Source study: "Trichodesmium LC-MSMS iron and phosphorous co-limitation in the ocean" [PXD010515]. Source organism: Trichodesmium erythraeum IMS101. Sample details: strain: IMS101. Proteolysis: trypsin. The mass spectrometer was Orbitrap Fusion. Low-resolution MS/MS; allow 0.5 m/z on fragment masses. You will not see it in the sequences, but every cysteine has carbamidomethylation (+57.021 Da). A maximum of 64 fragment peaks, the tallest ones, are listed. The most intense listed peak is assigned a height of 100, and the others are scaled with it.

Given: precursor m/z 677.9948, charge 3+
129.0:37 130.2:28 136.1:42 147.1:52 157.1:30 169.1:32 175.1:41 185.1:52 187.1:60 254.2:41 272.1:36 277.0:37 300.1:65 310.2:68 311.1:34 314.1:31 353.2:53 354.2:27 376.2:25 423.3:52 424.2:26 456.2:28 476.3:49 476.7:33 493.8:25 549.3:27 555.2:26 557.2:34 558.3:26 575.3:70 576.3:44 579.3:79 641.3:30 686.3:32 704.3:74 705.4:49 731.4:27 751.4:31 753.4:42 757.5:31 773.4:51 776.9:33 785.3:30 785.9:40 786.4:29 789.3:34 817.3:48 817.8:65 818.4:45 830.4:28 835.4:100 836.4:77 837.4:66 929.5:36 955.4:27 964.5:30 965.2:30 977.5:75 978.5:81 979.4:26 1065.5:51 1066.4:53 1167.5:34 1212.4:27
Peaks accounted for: imm Y at 136.1, y1 at 147.1, b2-H2O at 169.1, b2 at 187.1, a3 at 272.1, b3 at 300.1, y2 at 310.2, y7 2+ at 376.2, y3 at 423.3, y10-NH3 2+ or y10-H2O 2+ at 549.3, b11 2+ at 641.3, y7 at 751.4, y13 2+ at 753.4, y14 2+ at 817.8, y9 at 977.5
Peptide candidates:
* EGLVEM(ox)ENHPETGAVIYK, 0.99
Modifications: oxidation on M6; Calculated monoisotopic mass: 2030.9619 Da; Matched intensity: 26%; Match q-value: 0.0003; Taxon: Trichodesmium erythraeum; Neutral mass: 2030.963 Da; Residues the ladder does not order: E1-G2, M6-H9, P10-E11, T12-V15